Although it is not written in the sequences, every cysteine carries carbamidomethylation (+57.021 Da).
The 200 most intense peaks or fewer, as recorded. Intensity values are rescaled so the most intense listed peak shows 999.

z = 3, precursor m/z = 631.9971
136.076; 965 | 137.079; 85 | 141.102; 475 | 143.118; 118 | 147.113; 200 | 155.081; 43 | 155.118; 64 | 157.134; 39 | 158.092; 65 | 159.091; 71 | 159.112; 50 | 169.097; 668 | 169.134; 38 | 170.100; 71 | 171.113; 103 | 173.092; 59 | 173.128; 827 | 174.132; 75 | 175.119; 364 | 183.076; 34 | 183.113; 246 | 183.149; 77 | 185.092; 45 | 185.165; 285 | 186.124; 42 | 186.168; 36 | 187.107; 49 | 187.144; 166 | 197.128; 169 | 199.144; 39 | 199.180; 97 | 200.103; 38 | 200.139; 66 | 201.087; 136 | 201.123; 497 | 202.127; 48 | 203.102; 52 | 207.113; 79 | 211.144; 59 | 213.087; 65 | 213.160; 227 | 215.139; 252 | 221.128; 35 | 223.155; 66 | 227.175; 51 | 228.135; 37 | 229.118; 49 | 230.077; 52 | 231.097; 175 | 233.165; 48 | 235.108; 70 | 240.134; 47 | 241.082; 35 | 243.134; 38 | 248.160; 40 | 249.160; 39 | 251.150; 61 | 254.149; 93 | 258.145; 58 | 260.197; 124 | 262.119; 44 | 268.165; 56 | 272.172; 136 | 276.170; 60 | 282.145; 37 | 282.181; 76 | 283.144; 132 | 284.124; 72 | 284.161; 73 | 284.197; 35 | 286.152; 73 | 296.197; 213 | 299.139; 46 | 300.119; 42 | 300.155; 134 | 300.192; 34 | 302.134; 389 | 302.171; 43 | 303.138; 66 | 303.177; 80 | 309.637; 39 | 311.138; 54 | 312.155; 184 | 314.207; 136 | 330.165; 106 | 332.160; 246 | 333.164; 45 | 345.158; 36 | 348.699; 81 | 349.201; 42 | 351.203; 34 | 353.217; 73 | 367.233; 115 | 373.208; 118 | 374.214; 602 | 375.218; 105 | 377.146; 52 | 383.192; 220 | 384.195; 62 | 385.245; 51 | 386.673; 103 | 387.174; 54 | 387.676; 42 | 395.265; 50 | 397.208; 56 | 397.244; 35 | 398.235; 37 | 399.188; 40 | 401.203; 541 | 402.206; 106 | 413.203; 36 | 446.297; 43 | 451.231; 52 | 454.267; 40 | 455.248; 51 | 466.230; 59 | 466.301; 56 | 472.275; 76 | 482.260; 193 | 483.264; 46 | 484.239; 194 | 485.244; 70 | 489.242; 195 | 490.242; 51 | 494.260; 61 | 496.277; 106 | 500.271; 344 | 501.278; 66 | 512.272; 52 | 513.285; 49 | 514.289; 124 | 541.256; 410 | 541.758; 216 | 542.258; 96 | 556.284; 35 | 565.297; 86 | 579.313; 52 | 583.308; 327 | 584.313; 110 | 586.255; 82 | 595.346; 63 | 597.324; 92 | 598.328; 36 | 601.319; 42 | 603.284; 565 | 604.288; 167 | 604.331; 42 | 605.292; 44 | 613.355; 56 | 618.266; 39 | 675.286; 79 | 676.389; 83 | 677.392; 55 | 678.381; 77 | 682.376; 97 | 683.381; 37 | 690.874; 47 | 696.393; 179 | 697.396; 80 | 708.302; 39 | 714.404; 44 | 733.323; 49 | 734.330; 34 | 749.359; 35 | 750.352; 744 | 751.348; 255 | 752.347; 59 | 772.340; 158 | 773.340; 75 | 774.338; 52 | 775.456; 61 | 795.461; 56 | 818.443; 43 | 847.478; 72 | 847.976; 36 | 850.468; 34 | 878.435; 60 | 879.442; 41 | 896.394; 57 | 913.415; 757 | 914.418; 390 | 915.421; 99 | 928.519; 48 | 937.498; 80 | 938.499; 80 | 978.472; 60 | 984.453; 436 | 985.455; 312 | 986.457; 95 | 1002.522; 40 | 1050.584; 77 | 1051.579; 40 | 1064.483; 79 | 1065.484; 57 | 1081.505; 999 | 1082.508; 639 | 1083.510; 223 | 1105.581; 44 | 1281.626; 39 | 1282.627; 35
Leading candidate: VTEAVITVPAYFNDAQR (confidence 99%)
PTMs: none | Mass error: +3.3 ppm | Matched intensity: 73% | Bond coverage: 15 of 16 | Residues the ladder does not order: V1-T2
Ion assignments: 175.119 [y1], 303.177 [y2], 374.214 [y3], 489.242 [y4], 603.284 [y5], 750.352 [y6], 913.415 [y7], 984.453 [y8], 1081.505 [y9], 541.256 [y9(2+)], 1281.626 [y11], 201.123 [b2], 330.165 [b3], 401.203 [b4], 500.271 [b5], 613.355 [b6], 714.404 [b7], 158.092 [y1-NH3], 286.152 [y2-NH3], 586.255 [y5-NH3], 733.323 [y6-NH3], 896.394 [y7-NH3], 1064.483 [y9-NH3], 183.113 [b2-H2O], 312.155 [b3-H2O], 383.192 [b4-H2O], 482.260 [b5-H2O], 595.346 [b6-H2O], 696.393 [b7-H2O], 795.461 [b8-H2O], 173.128 [a2], 302.171 [a3], 373.208 [a4], 472.275 [a5], 141.102 [internal PA-CO], 143.118 [internal AV-CO], 169.097 [internal PA], 169.134 [internal VP-CO], 171.113 [internal AV], 173.092 [internal EA-CO], 183.076 [internal EA-H2O], 185.165 [internal VI-CO], 187.144 [internal IT-CO], 197.128 [internal VP], 200.103 [internal AQ], 201.087 [internal EA], 203.102 [internal TE-CO], 207.113 [internal AY-CO], 213.087 [internal TE-H2O], 213.160 [internal VI], 215.139 [internal IT], 230.077 [internal ND], 231.097 [internal TE], 235.108 [internal AY], 262.119 [internal FN], 268.165 [internal VPA], 282.145 [internal EAV-H2O], 283.144 [internal YF-CO], 284.124 [internal TEA-H2O], 284.197 [internal AVI], 296.197 [internal VIT-H2O], 300.155 [internal EAV], 302.134 [internal TEA], 311.138 [internal YF], 314.207 [internal VIT], 332.160 [internal PAY], 377.146 [internal FND], 385.245 [internal AVIT], 708.302 [internal PAYFND], 136.076 [imm Y], 137.079 [imm Y+i], 170.100 [internal PA+i], 174.132 [a2+i], 186.168 [internal VI-CO+i], 202.127 [b2+i], 303.138 [internal TEA+i], 333.164 [internal PAY+i], 375.218 [y3+i], 384.195 [b4-H2O+i], 402.206 [b4+i], 483.264 [b5-H2O+i], 490.242 [y4+i], 501.278 [b5+i], 541.758 [y9(2+)+i], 542.258 [y9(2+)+2i], 604.288 [y5+i], 605.292 [y5+2i], 697.396 [b7-H2O+i], 734.330 [y6-NH3+i], 914.418 [y7+i], 915.421 [y7+2i], 985.455 [y8+i], 986.457 [y8+2i], 1065.484 [y9-NH3+i], 1082.508 [y9+i], 1083.510 [y9+2i], 1282.627 [y11+i]

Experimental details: Proteins were subjected to digestion with trypsin. Acquisition: HCD on Q Exactive.